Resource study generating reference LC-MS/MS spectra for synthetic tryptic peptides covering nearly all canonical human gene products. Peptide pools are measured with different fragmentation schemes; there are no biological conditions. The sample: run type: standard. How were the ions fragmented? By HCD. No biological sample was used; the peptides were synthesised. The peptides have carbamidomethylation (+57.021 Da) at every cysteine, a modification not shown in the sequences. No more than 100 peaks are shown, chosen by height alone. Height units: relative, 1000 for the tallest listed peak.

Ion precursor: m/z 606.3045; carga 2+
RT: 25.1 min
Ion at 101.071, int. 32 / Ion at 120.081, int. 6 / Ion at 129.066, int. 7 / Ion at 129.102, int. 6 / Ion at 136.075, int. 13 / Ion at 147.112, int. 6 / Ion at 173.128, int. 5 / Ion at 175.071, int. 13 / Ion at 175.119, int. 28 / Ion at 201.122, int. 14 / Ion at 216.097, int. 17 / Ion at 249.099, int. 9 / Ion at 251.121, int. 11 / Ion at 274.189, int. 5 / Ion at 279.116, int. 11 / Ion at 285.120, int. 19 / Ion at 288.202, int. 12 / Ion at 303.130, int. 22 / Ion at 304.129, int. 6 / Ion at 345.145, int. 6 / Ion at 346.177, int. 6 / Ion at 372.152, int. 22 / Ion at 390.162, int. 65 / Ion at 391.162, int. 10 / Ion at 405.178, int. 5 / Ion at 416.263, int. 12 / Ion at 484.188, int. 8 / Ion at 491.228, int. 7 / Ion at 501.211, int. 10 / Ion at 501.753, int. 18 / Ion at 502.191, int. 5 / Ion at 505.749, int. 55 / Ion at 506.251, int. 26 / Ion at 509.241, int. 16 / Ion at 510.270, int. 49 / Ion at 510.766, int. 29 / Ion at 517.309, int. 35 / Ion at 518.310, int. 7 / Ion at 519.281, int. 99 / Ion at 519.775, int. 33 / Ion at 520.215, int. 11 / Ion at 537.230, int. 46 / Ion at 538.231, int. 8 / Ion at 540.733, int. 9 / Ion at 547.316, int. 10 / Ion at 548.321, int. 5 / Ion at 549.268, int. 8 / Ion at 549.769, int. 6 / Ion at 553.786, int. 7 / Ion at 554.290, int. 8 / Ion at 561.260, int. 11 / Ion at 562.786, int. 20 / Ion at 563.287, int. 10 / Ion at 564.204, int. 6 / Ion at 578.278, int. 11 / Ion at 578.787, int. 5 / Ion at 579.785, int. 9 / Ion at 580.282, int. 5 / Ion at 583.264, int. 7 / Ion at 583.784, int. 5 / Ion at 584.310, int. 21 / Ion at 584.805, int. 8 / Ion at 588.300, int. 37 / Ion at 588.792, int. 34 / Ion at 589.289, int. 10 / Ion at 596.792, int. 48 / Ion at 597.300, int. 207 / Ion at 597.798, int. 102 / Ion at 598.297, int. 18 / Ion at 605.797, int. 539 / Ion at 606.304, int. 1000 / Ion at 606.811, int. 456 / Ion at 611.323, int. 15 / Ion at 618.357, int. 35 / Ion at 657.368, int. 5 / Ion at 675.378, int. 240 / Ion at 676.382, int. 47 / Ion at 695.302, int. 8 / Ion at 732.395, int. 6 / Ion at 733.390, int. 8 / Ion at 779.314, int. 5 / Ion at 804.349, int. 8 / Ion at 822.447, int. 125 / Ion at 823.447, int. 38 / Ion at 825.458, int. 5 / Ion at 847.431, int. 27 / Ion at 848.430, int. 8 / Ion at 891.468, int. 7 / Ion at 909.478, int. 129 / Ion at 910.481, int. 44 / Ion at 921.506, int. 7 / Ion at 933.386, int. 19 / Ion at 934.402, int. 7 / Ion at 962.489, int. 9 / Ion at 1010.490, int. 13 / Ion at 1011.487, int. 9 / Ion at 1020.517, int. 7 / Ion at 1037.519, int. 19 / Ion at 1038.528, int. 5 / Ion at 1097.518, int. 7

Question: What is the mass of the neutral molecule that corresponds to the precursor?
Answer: A neutral mass of 1210.594 Da follows from (m/z − 1.00728) × 2.

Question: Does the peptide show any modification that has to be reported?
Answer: No reportable modification.

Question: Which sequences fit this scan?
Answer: SSQSFGTTQLR (confidence 99%)

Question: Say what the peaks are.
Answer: 101.071 -> Q immonium, 120.081 -> F immonium, 175.071 -> b2, 175.119 -> y1, 216.097 -> internal SQ, 285.120 -> b3-H2O, 288.202 -> y2, 303.130 -> b3, 372.152 -> b4-H2O, 390.162 -> b4, 391.162 -> b4 isotope, 416.263 -> y3, 510.270 -> y9-H2O^2, 510.766 -> y9-H2O^2 isotope, 517.309 -> y4, 518.310 -> y4 isotope, 537.230 -> b5, 538.231 -> b5 isotope, 553.786 -> y10-H2O^2, 554.290 -> y10-H2O^2 isotope, 562.786 -> y10^2, 563.287 -> y10^2 isotope, 597.300 -> precursor-H2O^2, 597.798 -> precursor-H2O^2 isotope, 598.297 -> precursor-H2O^2 2nd isotope, 606.304 -> precursor^2, 606.811 -> precursor^2 isotope, 618.357 -> y5, 657.368 -> y6-H2O, 675.378 -> y6, 676.382 -> y6 isotope, 695.302 -> b7, 779.314 -> b8-NH3, 822.447 -> y7, 823.447 -> y7 isotope, 891.468 -> y8-H2O, 909.478 -> y8, 910.481 -> y8 isotope, 1020.517 -> y9-NH3

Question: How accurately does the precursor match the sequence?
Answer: Calculated m/z 606.3044 implies an error of +0.2 ppm.

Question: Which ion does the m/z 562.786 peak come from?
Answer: m/z 562.786 is identified as y10^2, representing the last 10 residues (SQSFGTTQLR), charge 2+.